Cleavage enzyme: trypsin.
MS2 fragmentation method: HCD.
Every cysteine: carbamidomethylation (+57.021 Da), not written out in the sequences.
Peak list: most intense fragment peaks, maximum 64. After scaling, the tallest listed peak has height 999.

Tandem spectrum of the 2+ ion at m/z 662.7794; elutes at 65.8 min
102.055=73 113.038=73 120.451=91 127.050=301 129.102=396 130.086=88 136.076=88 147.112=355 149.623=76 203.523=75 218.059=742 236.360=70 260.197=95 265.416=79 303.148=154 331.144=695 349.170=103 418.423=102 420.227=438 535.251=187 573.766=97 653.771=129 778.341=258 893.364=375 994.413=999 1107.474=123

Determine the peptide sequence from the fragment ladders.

The precursor ion (m/z 662.7794, charge 2+) has a neutral mass of 1323.544 Da.

y ladder as read from the C-terminus, with water plus a proton (19.018) as the base:
y1 147.112: +128.094 = K
y2 260.197: +113.085 = L/I
y3 420.227: +160.030 = C(+57.02)
y4 535.251: +115.024 = maybe D
y6 778.341: +243.090 = a gap that fits D + Q, or E + N, or G + W (order open)
y7 893.364: +115.023 = D
y8 994.413: +101.049 = T
How far from the last y ion to MH+? 330.14 = residues left unassigned

The b-ion series, read from the N-terminus, with a start of 1.007 (one proton):
b2 218.059: +217.052 = a gap that fits C(+57.02) + G (order open)
b3 331.144: +113.085 = L/I

The steps fix {217.052}LTD{243.090}{115.024}CLK, where a mass stands for residues that they leave open. Each L may be isoleucine.

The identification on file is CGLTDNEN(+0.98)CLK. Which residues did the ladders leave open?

- C(+57.02)G: calculated 217.052, observed 217.052
- NE: calculated 243.086, observed 243.090
- N(+0.98): calculated 115.027, observed 115.024
Total: 1323.544 Da calculated, 1323.544 Da from the precursor.

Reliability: 98%
Assignments:
mz,ion
102.06,imm(E)
129.10,y_1-H2O
130.09,y_1-NH3
147.11,y_1
218.06,b_2
260.20,y_2
303.15,a_3
331.14,b_3
420.23,y_3
535.25,y_4
653.77,precursor-H2O 2+
778.34,y_6
893.36,y_7
994.41,y_8